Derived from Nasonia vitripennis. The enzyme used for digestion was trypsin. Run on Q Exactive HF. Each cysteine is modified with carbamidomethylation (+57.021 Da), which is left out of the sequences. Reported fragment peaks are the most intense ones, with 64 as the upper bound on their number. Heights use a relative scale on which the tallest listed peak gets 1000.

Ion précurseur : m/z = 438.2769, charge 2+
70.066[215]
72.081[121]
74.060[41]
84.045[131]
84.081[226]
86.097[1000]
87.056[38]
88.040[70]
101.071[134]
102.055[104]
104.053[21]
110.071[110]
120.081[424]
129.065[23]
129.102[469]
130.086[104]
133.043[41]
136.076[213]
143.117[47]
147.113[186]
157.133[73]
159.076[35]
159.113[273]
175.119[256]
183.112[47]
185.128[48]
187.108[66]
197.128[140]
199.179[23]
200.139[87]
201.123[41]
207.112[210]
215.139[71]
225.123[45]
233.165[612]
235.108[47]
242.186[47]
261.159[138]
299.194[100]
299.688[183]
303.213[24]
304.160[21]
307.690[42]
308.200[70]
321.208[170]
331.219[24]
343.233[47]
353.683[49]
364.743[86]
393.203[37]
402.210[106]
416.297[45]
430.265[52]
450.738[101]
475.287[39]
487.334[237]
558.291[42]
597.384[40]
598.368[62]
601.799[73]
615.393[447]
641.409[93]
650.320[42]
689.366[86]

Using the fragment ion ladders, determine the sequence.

Precursor m/z 438.2769 at 2+ works out to 874.539 Da neutral mass.

y-ion series, C-terminus onward, starting at 19.018 (water plus a proton):
y1 175.119: +156.101 = R
y2 303.213: +128.094 = K
y3 416.297: +113.084 = L/I
y4 487.334: +71.037 = A
y5 615.393: +128.059 = Q
Last y -> MH+ (whole peptide): 260.15 = perhaps F + L/I (order unknown)

Combined: [260.15]QALKR. These steps give only the mass of each gap. L = Leu or Ile.

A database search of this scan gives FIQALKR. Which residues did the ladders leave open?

- FI: calculated 260.152, observed 260.15
The whole peptide comes to 874.539 Da, against 874.539 measured.

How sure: secure, 99%
Interpreted peaks: imm. L/I at 86.097; a2 at 233.165; y5 at 615.393; imm. F at 120.081; y1 at 175.119; y4 at 487.334; imm. K-NH3 at 84.081; y5-NH3++ at 299.688; b2 at 261.159; imm. Q at 101.071; imm. Q-NH3 at 84.045; y6++ at 364.743; internal AL-CO at 157.133; y5++ at 308.200; y5-NH3 at 598.368; internal AL at 185.128; internal LK at 242.186; y3 at 416.297; y2 at 303.213